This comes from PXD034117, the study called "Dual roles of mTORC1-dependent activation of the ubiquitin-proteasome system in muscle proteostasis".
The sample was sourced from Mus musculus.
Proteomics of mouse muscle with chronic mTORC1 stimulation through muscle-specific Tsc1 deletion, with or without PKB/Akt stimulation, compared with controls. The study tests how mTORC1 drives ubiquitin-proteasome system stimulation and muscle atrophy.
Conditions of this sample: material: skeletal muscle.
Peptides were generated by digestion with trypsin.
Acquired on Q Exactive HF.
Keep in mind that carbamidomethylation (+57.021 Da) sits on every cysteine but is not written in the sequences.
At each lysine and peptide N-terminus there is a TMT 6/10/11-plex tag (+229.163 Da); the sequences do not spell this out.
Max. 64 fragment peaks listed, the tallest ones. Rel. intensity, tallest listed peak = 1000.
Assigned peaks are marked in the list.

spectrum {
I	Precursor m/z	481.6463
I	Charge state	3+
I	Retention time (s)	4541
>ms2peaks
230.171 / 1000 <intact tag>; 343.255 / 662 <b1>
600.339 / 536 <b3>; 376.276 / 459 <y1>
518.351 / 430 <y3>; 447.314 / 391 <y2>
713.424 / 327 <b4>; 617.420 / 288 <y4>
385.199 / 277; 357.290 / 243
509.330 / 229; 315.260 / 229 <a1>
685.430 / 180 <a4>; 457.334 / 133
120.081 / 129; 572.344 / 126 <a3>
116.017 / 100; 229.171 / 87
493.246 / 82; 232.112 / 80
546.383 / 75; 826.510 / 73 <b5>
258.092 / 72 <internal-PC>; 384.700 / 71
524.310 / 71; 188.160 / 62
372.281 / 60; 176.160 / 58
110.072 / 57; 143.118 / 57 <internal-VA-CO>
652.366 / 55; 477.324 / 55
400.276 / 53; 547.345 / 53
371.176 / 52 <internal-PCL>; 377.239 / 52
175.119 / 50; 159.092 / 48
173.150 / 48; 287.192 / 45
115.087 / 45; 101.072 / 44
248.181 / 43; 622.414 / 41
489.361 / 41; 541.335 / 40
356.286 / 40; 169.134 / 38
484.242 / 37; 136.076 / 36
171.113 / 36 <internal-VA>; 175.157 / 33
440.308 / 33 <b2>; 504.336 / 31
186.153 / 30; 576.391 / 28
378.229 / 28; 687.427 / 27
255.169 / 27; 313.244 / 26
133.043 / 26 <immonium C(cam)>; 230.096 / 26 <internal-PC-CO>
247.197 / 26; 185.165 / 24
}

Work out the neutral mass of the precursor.
The calculation (m/z − 1.00728) × 3 returns 1441.917 Da.

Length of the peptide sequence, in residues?
Peptide length = 9 residues.

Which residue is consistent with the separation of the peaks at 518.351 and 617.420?
The gap equals 99.069 and corresponds to valine (V), which has a residue mass of 99.068.

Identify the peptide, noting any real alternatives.
IPCLIVAAK (0.99)